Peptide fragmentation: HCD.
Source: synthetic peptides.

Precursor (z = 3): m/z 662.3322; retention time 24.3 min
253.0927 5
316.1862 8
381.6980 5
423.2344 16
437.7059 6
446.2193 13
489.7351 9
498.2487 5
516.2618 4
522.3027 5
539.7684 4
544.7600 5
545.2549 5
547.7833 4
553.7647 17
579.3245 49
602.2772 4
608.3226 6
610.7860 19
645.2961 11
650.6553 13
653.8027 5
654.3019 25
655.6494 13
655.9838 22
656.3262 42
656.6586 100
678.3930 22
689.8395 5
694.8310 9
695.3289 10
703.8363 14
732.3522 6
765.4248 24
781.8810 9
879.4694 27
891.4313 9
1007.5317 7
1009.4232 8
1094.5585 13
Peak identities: 423.2344 [y3 +FTR] | 522.3027 [y4 +V] | 579.3245 [y5 +G] | 678.3930 [y6 +V] | 765.4248 [y7 +S] | 879.4694 [y8 +N] | 1007.5317 [y9 +Q] | 1094.5585 [y10 +S] | 547.7833 [y10^2] | 253.0927 [b2 +HD] | 381.6980 [b7^2] | 891.4313 [b8 +E] | 446.2193 [b8^2] | 489.7351 [b9^2 +S] | 553.7647 [b10^2 +Q] | 610.7860 [b11^2 +N] | 654.3019 [b12^2 +S] | 703.8363 [b13^2 +V] | 732.3522 [b14^2 +G] | 781.8810 [b15^2 +V] | 437.7059 [b8-NH3^2] | 544.7600 [b10-H2O^2] | 545.2549 [b10-NH3^2] | 602.2772 [b11-NH3^2] | 645.2961 [b12-H2O^2] | 694.8310 [b13-H2O^2] | 695.3289 [b13-NH3^2] | 656.3262 [p-H2O^3] | 656.6586 [p-NH3^3]
Interpretation: HDKPVNAESQNSVGVFTR
Chance of being right: 99%
Chemical formula: C84H133N27O29 | Precursor neutral mass: 1983.975 Da